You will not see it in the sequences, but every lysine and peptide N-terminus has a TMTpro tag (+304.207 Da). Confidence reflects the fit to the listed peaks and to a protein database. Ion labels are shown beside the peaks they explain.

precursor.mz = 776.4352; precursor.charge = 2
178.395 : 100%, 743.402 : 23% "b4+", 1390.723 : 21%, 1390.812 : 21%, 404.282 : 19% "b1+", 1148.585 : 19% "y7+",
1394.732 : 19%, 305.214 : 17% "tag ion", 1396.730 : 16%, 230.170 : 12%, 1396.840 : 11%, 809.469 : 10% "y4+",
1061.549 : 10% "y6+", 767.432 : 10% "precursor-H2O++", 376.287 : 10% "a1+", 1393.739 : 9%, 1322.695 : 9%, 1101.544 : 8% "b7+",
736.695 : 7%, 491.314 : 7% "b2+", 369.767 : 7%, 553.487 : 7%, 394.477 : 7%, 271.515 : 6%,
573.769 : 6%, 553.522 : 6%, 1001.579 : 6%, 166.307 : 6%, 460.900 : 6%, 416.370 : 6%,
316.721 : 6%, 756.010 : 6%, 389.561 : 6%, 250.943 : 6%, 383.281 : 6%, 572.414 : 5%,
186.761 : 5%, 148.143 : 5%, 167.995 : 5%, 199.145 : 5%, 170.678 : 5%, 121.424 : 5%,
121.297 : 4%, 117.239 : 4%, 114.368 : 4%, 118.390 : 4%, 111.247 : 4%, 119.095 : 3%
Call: VSHDQTEK, fairly confident, 95%
Monoisotopic mass: 1550.8550 Da; Intensity explained: 26%; Backbone bonds with an ion: 4 of 7; Measured neutral mass: 1550.856 Da

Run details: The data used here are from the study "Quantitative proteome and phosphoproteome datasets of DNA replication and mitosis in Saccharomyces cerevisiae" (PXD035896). This one is from Saccharomyces cerevisiae. The study profiles proteome and phosphoproteome changes during S-phase progression and mitotic arrest in budding yeast. Triplicate cultures were synchronized in G1 with alpha factor and released into fresh medium (harvested at 30 and 40 min, early and late S-phase) or into nocodazole (harvested at 90 min, mitotic arrest). Samples were multiplexed with TMT isobaric tags. Sample details: strain: W303; material: cells; genotype: wild type; medium: YEPD (yeast extract, peptone, glucose); method: TMT isobaric labelling. Proteolytic enzyme: trypsin. MS2 fragmentation method: HCD.